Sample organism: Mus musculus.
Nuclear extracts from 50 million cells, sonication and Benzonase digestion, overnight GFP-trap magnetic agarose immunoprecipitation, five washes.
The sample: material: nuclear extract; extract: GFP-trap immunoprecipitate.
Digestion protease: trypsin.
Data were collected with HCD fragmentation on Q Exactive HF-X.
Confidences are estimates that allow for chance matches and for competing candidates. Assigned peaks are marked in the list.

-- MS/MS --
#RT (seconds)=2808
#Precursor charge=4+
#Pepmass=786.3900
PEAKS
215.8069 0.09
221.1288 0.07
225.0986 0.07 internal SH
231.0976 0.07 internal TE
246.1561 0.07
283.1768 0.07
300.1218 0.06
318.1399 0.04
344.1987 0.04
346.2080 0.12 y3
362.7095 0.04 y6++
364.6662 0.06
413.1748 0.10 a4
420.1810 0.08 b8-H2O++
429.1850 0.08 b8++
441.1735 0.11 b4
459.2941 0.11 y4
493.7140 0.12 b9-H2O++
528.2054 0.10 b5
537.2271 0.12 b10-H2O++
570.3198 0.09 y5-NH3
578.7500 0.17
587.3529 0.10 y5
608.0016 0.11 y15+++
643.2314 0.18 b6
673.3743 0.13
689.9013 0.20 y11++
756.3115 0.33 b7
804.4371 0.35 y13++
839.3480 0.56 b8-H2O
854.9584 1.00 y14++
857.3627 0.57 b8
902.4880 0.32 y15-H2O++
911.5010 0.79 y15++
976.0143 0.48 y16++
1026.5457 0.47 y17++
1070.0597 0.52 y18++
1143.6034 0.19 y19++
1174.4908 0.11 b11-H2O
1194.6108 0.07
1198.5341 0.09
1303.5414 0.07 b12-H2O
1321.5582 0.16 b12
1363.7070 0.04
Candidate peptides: {"SESHSDLTFSTELTNDERKQIHQIAQK": 0.99}
Precursor mass error: -0.6 ppm
Cleavages seen: 16 of 26
Protein: NF-kappa-B-repressing factor (Nkrf, Q8BY02)
Residues whose order the peaks leave open: S1-H4, N15-D16, E17-I21, A25-K27